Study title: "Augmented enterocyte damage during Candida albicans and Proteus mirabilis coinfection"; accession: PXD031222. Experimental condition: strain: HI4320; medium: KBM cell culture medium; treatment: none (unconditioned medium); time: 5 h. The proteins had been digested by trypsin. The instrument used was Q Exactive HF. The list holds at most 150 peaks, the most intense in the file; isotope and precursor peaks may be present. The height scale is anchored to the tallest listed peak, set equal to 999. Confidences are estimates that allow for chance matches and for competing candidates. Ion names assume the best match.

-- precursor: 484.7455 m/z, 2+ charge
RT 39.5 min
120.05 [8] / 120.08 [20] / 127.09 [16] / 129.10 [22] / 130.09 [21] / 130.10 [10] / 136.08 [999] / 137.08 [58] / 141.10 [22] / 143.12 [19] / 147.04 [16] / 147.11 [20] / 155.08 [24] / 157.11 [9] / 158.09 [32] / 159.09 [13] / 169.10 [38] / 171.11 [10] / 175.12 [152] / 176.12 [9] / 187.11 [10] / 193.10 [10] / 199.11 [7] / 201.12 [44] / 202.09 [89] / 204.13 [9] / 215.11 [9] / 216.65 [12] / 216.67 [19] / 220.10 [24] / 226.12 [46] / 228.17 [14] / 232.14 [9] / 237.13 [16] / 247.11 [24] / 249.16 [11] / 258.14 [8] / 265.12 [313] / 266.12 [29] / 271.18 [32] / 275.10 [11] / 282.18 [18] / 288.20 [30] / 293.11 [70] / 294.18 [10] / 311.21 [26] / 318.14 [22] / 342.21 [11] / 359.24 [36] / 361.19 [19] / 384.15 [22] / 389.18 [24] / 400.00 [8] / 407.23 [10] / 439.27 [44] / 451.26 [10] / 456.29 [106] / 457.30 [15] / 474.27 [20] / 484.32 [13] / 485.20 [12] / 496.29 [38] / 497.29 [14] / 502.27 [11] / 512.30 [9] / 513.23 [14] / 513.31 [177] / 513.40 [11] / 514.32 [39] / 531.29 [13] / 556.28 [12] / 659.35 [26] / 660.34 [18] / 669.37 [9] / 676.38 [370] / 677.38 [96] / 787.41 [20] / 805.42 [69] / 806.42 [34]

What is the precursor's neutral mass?
The expression (m/z − 1.00728) × 2 evaluates to 967.476 Da.

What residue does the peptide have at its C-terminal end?
Arginine, symbol R.

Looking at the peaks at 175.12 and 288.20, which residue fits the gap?
Observed 113.08, residue mass 113.08, matched to leucine or isoleucine (L/I).

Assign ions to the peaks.
127.09: internal GP-CO, 136.08: immonium Y, 137.08: immonium Y M+1, 141.10: internal PA-CO, 155.08: internal GP, 157.11: y1-H2O, 158.09: y1-NH3, 169.10: internal PA, 175.12: y1, 176.12: y1 M+1, 226.12: internal GPA, 265.12: a2, 266.12: a2 M+1, 271.18: y2-NH3, 275.10: b2-H2O, 282.18: internal PAL, 288.20: y2, 293.11: b2, 318.14: internal YGP, 342.21: y3-NH3, 359.24: y3, 389.18: internal YGPA, 439.27: y4-NH3, 456.29: y4, 457.30: y4 M+1, 496.29: y5-NH3, 513.31: y5, 514.32: y5 M+1, 659.35: y6-NH3, 676.38: y6, 677.38: y6 M+1, 787.41: y7-H2O, 805.42: y7

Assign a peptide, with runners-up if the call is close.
{"YEYGPALR": "99%"}